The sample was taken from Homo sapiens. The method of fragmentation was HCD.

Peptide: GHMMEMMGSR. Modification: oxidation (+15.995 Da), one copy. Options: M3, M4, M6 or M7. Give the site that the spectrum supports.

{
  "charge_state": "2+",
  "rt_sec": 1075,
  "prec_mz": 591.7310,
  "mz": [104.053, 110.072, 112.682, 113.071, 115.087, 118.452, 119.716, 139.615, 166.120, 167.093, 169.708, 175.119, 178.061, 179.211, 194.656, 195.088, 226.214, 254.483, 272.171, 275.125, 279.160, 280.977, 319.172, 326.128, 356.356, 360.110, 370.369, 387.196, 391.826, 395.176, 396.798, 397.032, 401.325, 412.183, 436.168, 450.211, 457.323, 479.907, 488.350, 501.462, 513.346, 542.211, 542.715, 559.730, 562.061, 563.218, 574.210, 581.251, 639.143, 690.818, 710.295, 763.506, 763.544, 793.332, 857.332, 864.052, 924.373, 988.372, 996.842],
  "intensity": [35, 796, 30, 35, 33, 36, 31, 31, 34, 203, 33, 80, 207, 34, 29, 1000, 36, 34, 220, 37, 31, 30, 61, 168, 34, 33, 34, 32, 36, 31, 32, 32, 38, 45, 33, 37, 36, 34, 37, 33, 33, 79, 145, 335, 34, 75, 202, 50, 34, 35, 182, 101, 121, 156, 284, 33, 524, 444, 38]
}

The peptide is GHMM[Oxidation]EMMGSR, with the modification on M4. The assignment to M4 agrees with b(3) at 326.128 and y(7) at 857.332, while the assignment to M3 does not. Agreement with y(5) at 581.251 and y(6) at 710.295 is found for M4 but not for M6. The assignment to M4 agrees with y(4) at 450.211, y(5) at 581.251 and y(6) at 710.295, while the assignment to M7 does not.

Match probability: 0.99
Labelled peaks: 195.088 is b(2), 110.072 is H immonium, 924.373 is y(8)-CH4SO, 988.372 is y(8), 559.730 is precursor-CH4SO++, 857.332 is y(7), 167.093 is a(2), 710.295 is y(6), 326.128 is b(3), 793.332 is y(7)-CH4SO, 175.119 is y(1), 563.218 is y(9)++, 319.172 is y(3), 581.251 is y(5), 450.211 is y(4), 104.053 is M immonium